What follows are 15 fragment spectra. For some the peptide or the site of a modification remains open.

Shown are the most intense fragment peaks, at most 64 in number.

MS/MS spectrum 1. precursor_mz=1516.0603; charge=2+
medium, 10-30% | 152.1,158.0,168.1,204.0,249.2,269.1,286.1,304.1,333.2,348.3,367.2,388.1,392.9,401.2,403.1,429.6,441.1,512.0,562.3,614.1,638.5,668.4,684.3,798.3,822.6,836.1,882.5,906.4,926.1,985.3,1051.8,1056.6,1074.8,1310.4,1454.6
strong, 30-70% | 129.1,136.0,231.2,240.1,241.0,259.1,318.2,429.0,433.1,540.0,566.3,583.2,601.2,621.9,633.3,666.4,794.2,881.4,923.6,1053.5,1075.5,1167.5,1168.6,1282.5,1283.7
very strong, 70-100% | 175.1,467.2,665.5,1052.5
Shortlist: {"EFEEDS(+79.97)DEKEEEGDDDEEEVVYER isolated at M+1": "99%"}
Monoisotopic mass: 3029.0983 Da; From protein: 17S U2 SnRNP complex component HTATSF1 (Htatsf1, Q8BGC0); Residues: 616-639; Species: Mus musculus
Ion assignments: imm Y (136.0), y1-NH3 (158.0), y1 (175.1), a2 (249.2), b2-H2O (259.1), y2-H2O (286.1), y2 (304.1), b3-H2O (388.1), y3 (467.2), y4 (566.3), y5 (665.5), y5 iso1 (666.4), y7-NH3 (906.4), y8 (1052.5), y8 iso1 (1053.5), y9 (1167.5), y9 iso1 (1168.6), y10 (1282.5), y10 iso1 (1283.7), y12 (1454.6)

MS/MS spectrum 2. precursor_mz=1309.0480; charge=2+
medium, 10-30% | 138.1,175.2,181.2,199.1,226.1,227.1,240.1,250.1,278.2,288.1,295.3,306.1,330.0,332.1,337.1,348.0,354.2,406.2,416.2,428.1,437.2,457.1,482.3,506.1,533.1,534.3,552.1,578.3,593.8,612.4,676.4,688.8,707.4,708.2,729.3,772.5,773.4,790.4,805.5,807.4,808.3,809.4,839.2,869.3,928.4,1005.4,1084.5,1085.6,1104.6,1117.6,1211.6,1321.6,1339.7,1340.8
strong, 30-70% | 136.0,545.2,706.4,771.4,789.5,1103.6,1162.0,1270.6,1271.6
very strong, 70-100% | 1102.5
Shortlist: {"GPES(+79.97)PQKT(+79.97)PPS(+79.97)PAPPSFEEQLR isolated at M+1": "99%"}
Monoisotopic mass: 2615.0747 Da; From protein: Ankyrin repeat domain-containing protein 13D (Ankrd13d, Q6PD24); Residues: 549-570; Species: Mus musculus
Ion assignments: y1 (175.2), y2 (288.1), y3 (416.2), y4 (545.2), b6-H3PO4 (578.3), b6 (676.4), b7-H3PO4 (706.4), b7-H3PO4 iso1 (707.4), y8 (1005.4), y9-H2O (1084.5), y9 (1102.5), y9 iso1 (1103.6), y11 (1270.6), y11 iso1 (1271.6), y12-H3PO4 (1339.7), y12-H3PO4 iso1 (1340.8)

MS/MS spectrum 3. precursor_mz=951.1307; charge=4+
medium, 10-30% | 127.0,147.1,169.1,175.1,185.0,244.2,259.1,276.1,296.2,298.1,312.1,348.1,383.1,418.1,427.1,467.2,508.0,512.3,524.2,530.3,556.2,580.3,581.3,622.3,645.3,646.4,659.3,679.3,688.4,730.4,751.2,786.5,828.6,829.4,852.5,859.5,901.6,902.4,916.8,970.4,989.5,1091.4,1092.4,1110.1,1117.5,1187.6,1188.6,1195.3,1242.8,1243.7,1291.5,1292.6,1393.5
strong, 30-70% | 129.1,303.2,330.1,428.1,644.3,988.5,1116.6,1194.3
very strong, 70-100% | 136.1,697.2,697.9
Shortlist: not identified

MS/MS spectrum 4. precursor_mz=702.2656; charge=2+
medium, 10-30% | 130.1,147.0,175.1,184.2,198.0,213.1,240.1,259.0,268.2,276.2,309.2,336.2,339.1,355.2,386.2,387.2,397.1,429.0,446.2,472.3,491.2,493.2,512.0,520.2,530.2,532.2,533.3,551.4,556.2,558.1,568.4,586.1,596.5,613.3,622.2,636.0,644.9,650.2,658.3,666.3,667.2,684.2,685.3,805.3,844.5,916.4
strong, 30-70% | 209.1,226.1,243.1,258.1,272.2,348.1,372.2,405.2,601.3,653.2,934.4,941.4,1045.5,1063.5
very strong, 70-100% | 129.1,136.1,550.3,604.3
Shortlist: {"NKEES(+79.97)SEDEEK": "55%", "NKEESS(+79.97)EDEEK": "45%"}
From protein: Protein DEK (Dek, Q7TNV0); Residues: 243-253; Species: Mus musculus
Ion assignments for the first candidate: y1-H2O (129.1), y1 (147.0), b2-NH3 (226.1), b2 (243.1), y2 (276.2), b3-NH3 (355.2), b3 (372.2), y3-H2O (387.2), y3 (405.2), y4 (520.2), y9-H3PO4(2+) (532.2), b5-H2O (650.2), p-H3PO4(2+) (653.2), y7-H3PO4 (805.3), y8-H3PO4 (934.4), y9-H3PO4 (1063.5)

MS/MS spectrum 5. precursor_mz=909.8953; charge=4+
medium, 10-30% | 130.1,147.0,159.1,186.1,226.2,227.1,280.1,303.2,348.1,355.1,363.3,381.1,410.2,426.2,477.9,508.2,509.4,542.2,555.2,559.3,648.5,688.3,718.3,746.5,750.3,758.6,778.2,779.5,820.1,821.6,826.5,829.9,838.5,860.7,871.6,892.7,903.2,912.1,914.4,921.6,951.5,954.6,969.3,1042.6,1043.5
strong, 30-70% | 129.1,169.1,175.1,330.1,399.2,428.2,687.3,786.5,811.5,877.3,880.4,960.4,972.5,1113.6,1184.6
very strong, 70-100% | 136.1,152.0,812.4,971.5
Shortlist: unknown

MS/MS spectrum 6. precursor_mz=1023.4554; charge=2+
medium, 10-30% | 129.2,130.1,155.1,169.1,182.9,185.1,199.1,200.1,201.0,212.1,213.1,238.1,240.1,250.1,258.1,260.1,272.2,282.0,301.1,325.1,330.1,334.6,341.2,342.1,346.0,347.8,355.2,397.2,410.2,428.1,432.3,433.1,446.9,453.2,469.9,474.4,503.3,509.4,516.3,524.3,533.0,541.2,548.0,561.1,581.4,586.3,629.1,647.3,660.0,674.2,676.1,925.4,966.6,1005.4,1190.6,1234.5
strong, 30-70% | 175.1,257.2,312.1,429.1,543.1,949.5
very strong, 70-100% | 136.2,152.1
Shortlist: {"AQGLSEQTS(+79.97)DTSSLESVAR": "50%", "AQGLSEQT(+79.97)SDTSSLESVAR": "30%", "AQGLSEQTSDTSS(+79.97)LESVAR": "5%", "AQGLSEQTSDTS(+79.97)SLESVAR": "5%"}
From protein: Transcriptional repressor NF-X1 (Nfx1, B1AY10); Residues: 118-136; Species: Mus musculus
Ion assignments for the first candidate: y1 (175.1), b2 (200.1), b3-NH3 (240.1), b3 (257.2), y4 (432.3), y10(2+) (533.0), y5 (561.1), b6 (586.3), y6 (674.2), y9 (949.5), y12-H3PO4 (1234.5)

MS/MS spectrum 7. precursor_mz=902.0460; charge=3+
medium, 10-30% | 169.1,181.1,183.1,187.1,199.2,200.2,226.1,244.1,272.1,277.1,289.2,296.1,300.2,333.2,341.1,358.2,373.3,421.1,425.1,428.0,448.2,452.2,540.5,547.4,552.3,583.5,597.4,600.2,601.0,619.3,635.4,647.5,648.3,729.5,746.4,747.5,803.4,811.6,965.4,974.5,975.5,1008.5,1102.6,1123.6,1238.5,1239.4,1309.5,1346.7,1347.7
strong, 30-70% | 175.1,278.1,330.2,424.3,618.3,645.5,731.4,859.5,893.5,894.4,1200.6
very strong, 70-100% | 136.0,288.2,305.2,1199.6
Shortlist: {"TPPST(+79.97)PPATANLS(+79.97)ADDDFQNTDLR": "40%", "TPPS(+79.97)TPPATANLS(+79.97)ADDDFQNTDLR": "25%", "T(+79.97)PPSTPPATANLS(+79.97)ADDDFQNTDLR": "10%", "TPPSTPPAT(+79.97)ANLS(+79.97)ADDDFQNTDLR": "10%"}
From protein: Deoxynucleoside triphosphate triphosphohydrolase SAMHD1 (Samhd1, Q60710); Residues: 52-75; Species: Mus musculus
Ion assignments for the first candidate: y1 (175.1), b2-H2O (181.1), b2 (199.2), b3-H2O (278.1), y2 (288.2), b3 (296.1), y5 (618.3), y5 iso1 (619.3), b8-H3PO4 (731.4), y6 (746.4), y6 iso1 (747.5), y14-H3PO4(2+) (803.4), y7 (893.5), y8 (1008.5), b21-H3PO4(2+) (1102.6), y9 (1123.6), y10 (1238.5), y10 iso1 (1239.4), y11 (1309.5)

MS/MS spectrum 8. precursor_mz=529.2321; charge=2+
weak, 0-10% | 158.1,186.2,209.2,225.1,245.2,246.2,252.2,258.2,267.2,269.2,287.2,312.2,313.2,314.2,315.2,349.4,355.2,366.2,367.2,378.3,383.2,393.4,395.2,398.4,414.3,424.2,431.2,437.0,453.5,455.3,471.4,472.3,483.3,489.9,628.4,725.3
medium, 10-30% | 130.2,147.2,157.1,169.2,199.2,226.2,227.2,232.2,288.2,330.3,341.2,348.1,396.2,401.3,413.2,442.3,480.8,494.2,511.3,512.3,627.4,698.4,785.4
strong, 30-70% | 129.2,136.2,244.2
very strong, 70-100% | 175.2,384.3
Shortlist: {"SSSAGKES(+79.97)PK": "98%"}
Monoisotopic mass: 1056.4489 Da; From protein: Cyclin-dependent kinase 14 (Cdk14, O35495); Residues: 105-114; Species: Mus musculus
Ion assignments: y1-H2O (129.2), y1 or a2 (147.2), b2-H2O (157.1), b2 (175.2), y2-H2O (226.2), y2-NH3 (227.2), y2 (244.2), y4-H3PO4 or y8(2+) (442.3), y6-H3PO4 (627.4), y6-H3PO4 iso1 (628.4), y7-H3PO4 (698.4), y6 (725.3), y8-H3PO4 (785.4)

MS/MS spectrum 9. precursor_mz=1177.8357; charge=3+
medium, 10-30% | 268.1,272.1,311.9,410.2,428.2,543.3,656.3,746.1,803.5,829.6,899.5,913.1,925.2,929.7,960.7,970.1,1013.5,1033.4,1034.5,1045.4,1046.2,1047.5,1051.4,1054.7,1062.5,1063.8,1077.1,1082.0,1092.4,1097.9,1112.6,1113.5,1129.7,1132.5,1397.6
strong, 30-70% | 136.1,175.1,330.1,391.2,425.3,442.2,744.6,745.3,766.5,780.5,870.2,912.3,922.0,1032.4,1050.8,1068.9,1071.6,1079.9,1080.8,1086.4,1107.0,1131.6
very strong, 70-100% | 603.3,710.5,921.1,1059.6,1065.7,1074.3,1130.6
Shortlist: {"FSRPDESSQNRDS(+79.97)APTT(+79.97)PTS(+79.97)PTEFLTPGLR": "55%", "FSRPDES(+79.97)SQNRDSAPTT(+79.97)PTS(+79.97)PTEFLTPGLR": "10%", "FSRPDESSQNRDS(+79.97)APT(+79.97)TPTS(+79.97)PTEFLTPGLR": "5%", "FSRPDESSQNRDSAPT(+79.97)T(+79.97)PTS(+79.97)PTEFLTPGLR": "5%"}
Ion assignments for the first candidate: y1 (175.1), y5(2+) (272.1), b3 (391.2), b7(2+) (410.2), y4-NH3 (425.3), y4 (442.2), y5 (543.3), b5 (603.3), y6 (656.3), b12(2+) (710.5), b14-H3PO4(2+) (780.5), y7 (803.5), b14(2+) (829.6), b17-H3PO4(2+) (970.1), b9 (1034.5), b19-H3PO4(2+) (1068.9), y10-H2O (1112.6), y10 (1130.6), y10 iso1 (1131.6), y13-H3PO4 (1397.6)

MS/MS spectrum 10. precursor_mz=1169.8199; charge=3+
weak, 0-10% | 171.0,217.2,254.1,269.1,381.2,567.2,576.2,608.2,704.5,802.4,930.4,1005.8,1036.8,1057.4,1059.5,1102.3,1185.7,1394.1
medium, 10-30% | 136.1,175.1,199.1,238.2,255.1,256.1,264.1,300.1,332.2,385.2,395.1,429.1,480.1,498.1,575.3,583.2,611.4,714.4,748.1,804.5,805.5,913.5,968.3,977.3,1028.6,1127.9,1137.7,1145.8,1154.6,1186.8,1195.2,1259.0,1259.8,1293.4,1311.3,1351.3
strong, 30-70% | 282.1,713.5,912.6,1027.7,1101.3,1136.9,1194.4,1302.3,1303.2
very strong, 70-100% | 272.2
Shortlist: {"ST(+79.97)EES(+79.97)LSEDAFTESELS(+79.97)PIREELLSSEPR": "55%", "S(+79.97)TEES(+79.97)LSEDAFTESELS(+79.97)PIREELLSSEPR": "30%", "ST(+79.97)EESLS(+79.97)EDAFTESELS(+79.97)PIREELLSSEPR": "10%", "S(+79.97)TEESLS(+79.97)EDAFTESELS(+79.97)PIREELLSSEPR": "5%"}
From protein: Oxidation resistance protein 1 (Oxr1, Q4KMM3); Residues: 330-358; Species: Mus musculus
Ion assignments for the first candidate: b2-H3PO4 (171.0), y1 (175.1), y2-H2O (254.1), y2-NH3 (255.1), b2 (269.1), y2 (272.2), b3-H3PO4 (300.1), b4-H3PO4 (429.1), y5 (575.3), y5 iso1 (576.2), y12-H2O(2+) (704.5), y12(2+) (713.5), y13-H3PO4(2+) (748.1), y14-H3PO4(2+) (804.5), y16-H3PO4(2+) (912.6), y8 (930.4), y18-H3PO4(2+) (1027.7), y9 (1059.5), y19-H3PO4(2+) (1101.3), y20(2+) (1185.7), y21-H3PO4(2+) (1194.4), y23-H3PO4(2+) (1302.3), y23(2+) (1351.3)

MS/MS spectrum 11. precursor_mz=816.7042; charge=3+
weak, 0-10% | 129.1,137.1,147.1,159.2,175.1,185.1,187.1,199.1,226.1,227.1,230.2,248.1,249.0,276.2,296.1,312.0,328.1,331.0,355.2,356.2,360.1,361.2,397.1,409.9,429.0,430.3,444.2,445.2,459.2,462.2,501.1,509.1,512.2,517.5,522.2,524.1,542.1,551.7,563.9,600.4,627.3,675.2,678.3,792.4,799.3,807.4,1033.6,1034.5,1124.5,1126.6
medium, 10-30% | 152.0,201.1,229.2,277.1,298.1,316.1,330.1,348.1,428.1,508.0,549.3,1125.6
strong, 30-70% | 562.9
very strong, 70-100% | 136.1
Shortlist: {"VESVFETLVEDS(+79.97)PEEESTLTK": "95%"}
Monoisotopic mass: 2447.0880 Da; From protein: Hypoxia up-regulated protein 1 (Hyou1, Q9JKR6); Residues: 556-576; Species: Mus musculus
Ion assignments: y1-H2O (129.1), y1 (147.1), a2 (201.1), b2 (229.2), y2 (248.1), b3-H2O (298.1), b3 (316.1), y4-H2O (444.2), y4 (462.2), y9(2+) (517.5), y5 (549.3), y10-H3PO4(2+) (551.7), y6 (678.3), b7 (792.4), y7 (807.4), y9 (1033.6)

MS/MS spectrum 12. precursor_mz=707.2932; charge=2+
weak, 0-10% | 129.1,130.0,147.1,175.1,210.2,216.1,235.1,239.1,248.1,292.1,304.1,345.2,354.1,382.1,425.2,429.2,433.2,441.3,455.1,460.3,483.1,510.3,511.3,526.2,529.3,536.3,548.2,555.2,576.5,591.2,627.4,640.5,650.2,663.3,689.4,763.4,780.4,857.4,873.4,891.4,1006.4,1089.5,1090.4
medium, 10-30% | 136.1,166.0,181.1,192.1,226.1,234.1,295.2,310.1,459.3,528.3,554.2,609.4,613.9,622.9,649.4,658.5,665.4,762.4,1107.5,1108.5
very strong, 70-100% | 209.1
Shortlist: {"AHTDEPHS(+79.97)PQSK": "99%"}
Monoisotopic mass: 1412.5722 Da; From protein: Zinc phosphodiesterase ELAC protein 2 (Elac2, Q80Y81); Residues: 808-819; Species: Mus musculus
Ion assignments: y1-H2O (129.1), y1 (147.1), a2 (181.1), b2-NH3 (192.1), b2 (209.1), y2-H2O (216.1), y2 (234.1), b3-H2O (292.1), b3 (310.1), y3-NH3 (345.2), b4 (425.2), b8-H3PO4(2+) (429.2), y4-H2O (441.3), y4 (459.3), y4 iso1 (460.3), a5 (526.2), y5-H3PO4 (528.3), y5-H3PO4 iso1 (529.3), b5-H2O (536.3), b5 (554.2), y11-H3PO4(2+) (622.9), p-H3PO4(2+) (658.5), y6-H3PO4 (665.4), y7-H3PO4 (762.4), b8-H3PO4 (857.4), y8-H3PO4 (891.4), y9-H3PO4 (1006.4), y10-H3PO4 (1107.5), y10-H3PO4 iso1 (1108.5)

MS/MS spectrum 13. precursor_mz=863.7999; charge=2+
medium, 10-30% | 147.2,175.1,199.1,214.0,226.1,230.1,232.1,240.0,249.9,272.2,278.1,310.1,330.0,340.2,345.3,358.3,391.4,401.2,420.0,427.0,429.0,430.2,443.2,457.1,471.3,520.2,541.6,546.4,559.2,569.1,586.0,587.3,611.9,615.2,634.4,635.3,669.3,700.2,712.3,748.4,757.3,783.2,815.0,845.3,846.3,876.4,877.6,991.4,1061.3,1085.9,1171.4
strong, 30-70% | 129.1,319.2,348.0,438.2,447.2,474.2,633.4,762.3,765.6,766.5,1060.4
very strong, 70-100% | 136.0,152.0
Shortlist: {"SGS(+79.97)EQS(+79.97)DNESVQSGR": "70%", "S(+79.97)GSEQS(+79.97)DNESVQSGR": "25%"}
From protein: RNA polymerase-associated protein CTR9 homolog (Ctr9, Q62018); Residues: 1095-1109; Species: Mus musculus
Ion assignments for the first candidate: y1 (175.1), b3-H3PO4 (214.0), y2 (232.1), y3 (319.2), y4 (447.2), b5-H3PO4 (471.3), y5 (546.4), b5 (569.1), y6 (633.4), y6 iso1 (634.4), y7 (762.3), p-H3PO4(2+) (815.0), y8 (876.4), y8 iso1 (877.6), y9 (991.4), y10-H3PO4 (1060.4), y10-H3PO4 iso1 (1061.3)

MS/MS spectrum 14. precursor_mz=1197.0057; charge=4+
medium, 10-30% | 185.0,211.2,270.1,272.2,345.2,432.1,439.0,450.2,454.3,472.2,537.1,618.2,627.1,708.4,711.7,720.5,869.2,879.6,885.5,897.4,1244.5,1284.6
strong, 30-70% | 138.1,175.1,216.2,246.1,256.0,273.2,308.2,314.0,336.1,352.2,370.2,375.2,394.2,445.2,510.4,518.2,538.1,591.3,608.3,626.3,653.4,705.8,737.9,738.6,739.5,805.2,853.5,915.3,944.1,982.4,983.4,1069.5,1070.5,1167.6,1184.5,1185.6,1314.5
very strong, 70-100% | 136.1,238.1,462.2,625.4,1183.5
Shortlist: no reliable match

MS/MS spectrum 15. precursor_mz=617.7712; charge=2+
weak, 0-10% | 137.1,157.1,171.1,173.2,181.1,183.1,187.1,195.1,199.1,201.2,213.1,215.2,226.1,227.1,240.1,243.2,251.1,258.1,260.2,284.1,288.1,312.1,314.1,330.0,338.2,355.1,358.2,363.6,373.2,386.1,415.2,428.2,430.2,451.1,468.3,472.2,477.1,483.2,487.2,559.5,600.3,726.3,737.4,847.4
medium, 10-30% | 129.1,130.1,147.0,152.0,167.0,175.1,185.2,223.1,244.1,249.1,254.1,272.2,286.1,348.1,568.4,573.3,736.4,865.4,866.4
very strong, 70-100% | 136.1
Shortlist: {"GTIEYTVES(+79.97)R": "98%"}
Monoisotopic mass: 1233.5278 Da; From protein: Oxidation resistance protein 1 (Oxr1, Q4KMM3); Residues: 96-105; Species: Mus musculus
Ion assignments: imm Y (136.1), y1-H2O (157.1), y1 (175.1), a3 or y2-H3PO4 (244.1), b3-H2O (254.1), b3 (272.2), y3-H3PO4 or a4 (373.2), y4-H3PO4 (472.2), y5-H3PO4 (573.3), y6-H3PO4 (736.4), y7-H3PO4 (865.4)

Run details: Source organism: Mus musculus. Instrument: Orbitrap Fusion Lumos. Fragments were measured at unit resolution, so match them within 0.5 m/z.